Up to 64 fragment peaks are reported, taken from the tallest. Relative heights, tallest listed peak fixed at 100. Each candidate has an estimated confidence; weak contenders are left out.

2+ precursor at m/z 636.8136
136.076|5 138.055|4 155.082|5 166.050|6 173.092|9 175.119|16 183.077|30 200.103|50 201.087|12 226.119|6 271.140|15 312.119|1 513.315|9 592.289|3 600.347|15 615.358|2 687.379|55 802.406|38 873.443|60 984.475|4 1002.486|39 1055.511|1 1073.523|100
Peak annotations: 155.08 is internal GP | 173.09 is internal AE-CO | 175.12 is y_1 | 183.08 is b_2-NH3 | 200.10 is b_2 | 201.09 is internal AE | 271.14 is b_3 | 513.32 is y_5 | 592.29 is y_12-H2O^2+ | 600.35 is y_6 | 687.38 is y_7 | 802.41 is y_8 | 873.44 is y_9 | 984.48 is y_10-H2O | 1002.49 is y_10 | 1055.51 is y_11-H2O | 1073.52 is y_11
Leading candidate: AQAEADSSGPLAR
Conf.: almost certain
Mods: none
Theoretical neutral mass: 1271.6106 Da
Share of listed intensity explained: 95%
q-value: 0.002

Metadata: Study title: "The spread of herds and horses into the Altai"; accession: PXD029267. Conditions of this sample: organism: Homo sapiens; material: dental calculus (ancient). Digestion protease: trypsin. Instrument | Q Exactive HF.